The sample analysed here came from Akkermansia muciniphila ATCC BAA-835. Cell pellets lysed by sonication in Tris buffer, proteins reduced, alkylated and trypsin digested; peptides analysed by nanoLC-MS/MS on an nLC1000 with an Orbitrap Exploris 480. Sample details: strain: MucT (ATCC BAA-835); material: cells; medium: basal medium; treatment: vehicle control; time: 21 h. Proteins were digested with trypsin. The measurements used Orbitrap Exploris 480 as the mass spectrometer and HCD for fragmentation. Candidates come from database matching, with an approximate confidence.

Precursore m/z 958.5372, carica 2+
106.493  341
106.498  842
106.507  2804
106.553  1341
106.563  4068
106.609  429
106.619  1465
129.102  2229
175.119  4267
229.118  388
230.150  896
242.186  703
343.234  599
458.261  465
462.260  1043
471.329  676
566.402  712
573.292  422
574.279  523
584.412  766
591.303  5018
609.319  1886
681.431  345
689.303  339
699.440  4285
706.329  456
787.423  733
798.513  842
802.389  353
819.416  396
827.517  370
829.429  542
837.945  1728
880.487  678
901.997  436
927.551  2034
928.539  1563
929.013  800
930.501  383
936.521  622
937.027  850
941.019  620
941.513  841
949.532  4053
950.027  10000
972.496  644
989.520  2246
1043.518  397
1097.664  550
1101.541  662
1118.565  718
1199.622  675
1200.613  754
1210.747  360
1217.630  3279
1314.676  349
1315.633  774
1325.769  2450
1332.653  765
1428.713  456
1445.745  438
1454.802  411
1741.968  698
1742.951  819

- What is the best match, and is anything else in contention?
  LKTKLDVEGILDEMRR - confident, 99%

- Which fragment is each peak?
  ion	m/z
y1	175.119
int(LD)	229.118
int(KT)	230.150
b2	242.186
b3	343.234
int(TKLD)	458.261
y3	462.260
b4	471.329
b5-H2O	566.402
y4-H2O	573.292
y4-NH3	574.279
b5	584.412
y4	591.303
y10++	609.319
b6-H2O	681.431
y5-NH3	689.303
b6	699.440
y5	706.329
y13++	787.423
b7	798.513
y6-NH3	802.389
y6	819.416
y14-NH3++	829.429
y14++	837.945
y15++	901.997
b8	927.551
prec-H2O++	949.532
prec-NH3++	950.027
y8-NH3	972.496
y8	989.520
b10	1097.664
y9-NH3	1101.541
y9	1118.565
y10-H2O	1199.622
y10-NH3	1200.613
b11	1210.747
y10	1217.630
y11-NH3	1315.633
b12	1325.769
y11	1332.653
y12-NH3	1428.713
y12	1445.745
b13	1454.802

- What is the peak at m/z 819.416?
  That's y6 at m/z 819.416, in other words the last 6 residues (LDEMRR), charge 1+.

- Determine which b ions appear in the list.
  b2, b3, b4, b5, b6, b7, b8, b10, b11, b12 and b13.